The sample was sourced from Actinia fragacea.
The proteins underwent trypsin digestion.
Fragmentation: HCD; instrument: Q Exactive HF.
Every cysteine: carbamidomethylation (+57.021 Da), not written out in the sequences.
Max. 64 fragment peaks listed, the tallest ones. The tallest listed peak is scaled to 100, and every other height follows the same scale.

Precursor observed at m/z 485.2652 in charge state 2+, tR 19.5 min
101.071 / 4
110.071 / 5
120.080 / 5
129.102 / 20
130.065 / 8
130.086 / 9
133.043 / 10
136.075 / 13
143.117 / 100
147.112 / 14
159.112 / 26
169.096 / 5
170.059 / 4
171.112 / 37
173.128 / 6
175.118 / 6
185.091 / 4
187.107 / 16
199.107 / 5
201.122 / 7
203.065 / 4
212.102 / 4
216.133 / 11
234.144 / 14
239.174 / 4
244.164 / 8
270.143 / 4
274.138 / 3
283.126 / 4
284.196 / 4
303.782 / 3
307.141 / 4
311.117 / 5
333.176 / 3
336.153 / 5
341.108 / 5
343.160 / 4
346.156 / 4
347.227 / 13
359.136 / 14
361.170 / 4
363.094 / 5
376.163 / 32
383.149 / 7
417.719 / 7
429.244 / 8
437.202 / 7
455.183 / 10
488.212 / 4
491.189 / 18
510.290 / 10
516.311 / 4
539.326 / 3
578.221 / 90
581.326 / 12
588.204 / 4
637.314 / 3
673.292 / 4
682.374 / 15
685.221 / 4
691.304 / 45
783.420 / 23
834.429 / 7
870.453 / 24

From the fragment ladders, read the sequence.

The precursor m/z of 485.2652 at charge 2+ translates to a neutral mass of 968.516 Da.

Stepping through the y ions from the C-terminus, beginning from water plus a proton (19.018):
y1 147.112: +128.094 = K
y2 234.144: +87.032 = S
y3 347.227: +113.083 = L/I
y4 510.290: +163.063 = Y
y5 581.326: +71.036 = A
y6 682.374: +101.048 = T
y7 783.420: +101.046 = T
y8 870.453: +87.033 = S
Step from the final y ion to the whole peptide (MH+): 99.07 = V

This spectrum was matched to VSTTAYISK, which has a computed mass of 968.518 Da. Caveat: nothing in these steps tells L from I.

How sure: almost certain
Peak assignments: 147.112 [y1] | 234.144 [y2] | 347.227 [y3] | 510.290 [y4] | 581.326 [y5] | 682.374 [y6] | 783.420 [y7] | 870.453 [y8] | 187.107 [b2] | 129.102 [y1-H2O] | 130.086 [y1-NH3] | 216.133 [y2-H2O] | 333.176 [y6-NH3(2+)] | 169.096 [b2-H2O] | 270.143 [b3-H2O] | 159.112 [a2] | 274.138 [internal-TTA] | 336.153 [internal-TAY] | 361.170 [internal-STTA] | 437.202 [internal-TTAY] | 136.075 [Imm-Y]